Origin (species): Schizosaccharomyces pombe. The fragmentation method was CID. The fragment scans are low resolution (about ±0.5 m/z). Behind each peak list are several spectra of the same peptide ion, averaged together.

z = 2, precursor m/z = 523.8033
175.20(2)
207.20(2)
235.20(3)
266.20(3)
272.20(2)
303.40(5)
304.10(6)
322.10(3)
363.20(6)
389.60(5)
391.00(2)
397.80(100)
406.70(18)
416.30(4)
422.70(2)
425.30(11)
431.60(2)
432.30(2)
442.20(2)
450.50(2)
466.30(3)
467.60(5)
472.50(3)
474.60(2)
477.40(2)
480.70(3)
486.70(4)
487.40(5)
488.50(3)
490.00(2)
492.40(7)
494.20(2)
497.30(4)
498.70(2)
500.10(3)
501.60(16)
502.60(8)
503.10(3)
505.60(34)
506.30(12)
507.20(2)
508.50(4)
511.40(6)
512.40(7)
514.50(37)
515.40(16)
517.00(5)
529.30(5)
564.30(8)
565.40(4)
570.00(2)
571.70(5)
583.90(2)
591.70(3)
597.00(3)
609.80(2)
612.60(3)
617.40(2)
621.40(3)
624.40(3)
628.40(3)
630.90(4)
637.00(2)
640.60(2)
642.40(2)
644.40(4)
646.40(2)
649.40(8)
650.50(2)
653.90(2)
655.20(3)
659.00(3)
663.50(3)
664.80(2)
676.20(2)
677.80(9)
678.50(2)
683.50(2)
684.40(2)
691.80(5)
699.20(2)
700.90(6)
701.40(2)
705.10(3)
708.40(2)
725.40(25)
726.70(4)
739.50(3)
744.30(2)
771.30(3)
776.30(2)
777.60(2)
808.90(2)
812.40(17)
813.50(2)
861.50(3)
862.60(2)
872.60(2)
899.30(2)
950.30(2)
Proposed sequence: FSSPVLLQR
ID confidence: very strong, 99%
Close rivals: none found
Modifications: none
Formula: C48H79N13O13
Intensity explained: 39%
Bond coverage: 5 of 8
Order taken from the database: F1-S2, L7-R9
Peak identities:
m/z 235.20: b2
m/z 304.10: b3-H2O
m/z 322.10: b3
m/z 397.80: y7-H2O(2+)
m/z 406.70: y7(2+)
m/z 416.30: y3
m/z 514.50: parent-H2O(2+)
m/z 529.30: y4
m/z 628.40: y5
m/z 725.40: y6
m/z 812.40: y7
m/z 813.50: y7 isotope